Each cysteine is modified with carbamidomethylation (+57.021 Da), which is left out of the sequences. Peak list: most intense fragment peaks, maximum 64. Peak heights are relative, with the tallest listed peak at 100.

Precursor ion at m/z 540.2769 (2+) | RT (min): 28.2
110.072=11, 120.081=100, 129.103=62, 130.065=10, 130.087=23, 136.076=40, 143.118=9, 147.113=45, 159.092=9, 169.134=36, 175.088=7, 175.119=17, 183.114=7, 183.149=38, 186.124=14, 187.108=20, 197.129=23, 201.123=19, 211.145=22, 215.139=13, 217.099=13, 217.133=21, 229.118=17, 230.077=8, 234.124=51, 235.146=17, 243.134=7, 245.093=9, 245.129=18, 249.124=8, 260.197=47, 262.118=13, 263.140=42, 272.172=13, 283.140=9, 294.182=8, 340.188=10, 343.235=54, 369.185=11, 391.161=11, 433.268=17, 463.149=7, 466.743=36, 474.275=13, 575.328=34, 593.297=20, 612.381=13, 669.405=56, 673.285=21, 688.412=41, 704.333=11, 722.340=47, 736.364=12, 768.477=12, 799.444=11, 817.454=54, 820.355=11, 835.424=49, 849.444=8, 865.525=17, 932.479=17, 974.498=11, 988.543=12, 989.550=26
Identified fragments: 147.113 = y1; 260.197 = y2; 593.297 = y5; 722.340 = y6; 835.424 = y7; 932.479 = y8; 466.743 = y8^2; 245.129 = b2; 820.355 = b7; 129.103 = y1-H2O; 130.087 = y1-NH3; 704.333 = y6-H2O; 217.133 = a2; 340.188 = PIE internal; 463.149 = ESMD internal; 673.285 = PIESMD internal; 120.081 = imm F
Hits: {"FPIESMDLK": "99%"}
Modified residues: none; Formula: C49H78N10O15S; Mass error: +2.2 ppm; Share of listed intensity explained: 37%; Backbone bonds with an ion: 6 of 8; Peptide ends: one end was not made by the enzyme

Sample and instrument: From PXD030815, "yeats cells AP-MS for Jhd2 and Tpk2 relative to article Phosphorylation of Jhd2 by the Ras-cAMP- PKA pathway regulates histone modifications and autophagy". The sample material stems from Saccharomyces cerevisiae. Digestion: trypsin. Instrument used: Q Exactive HF. Fragmentation used: HCD.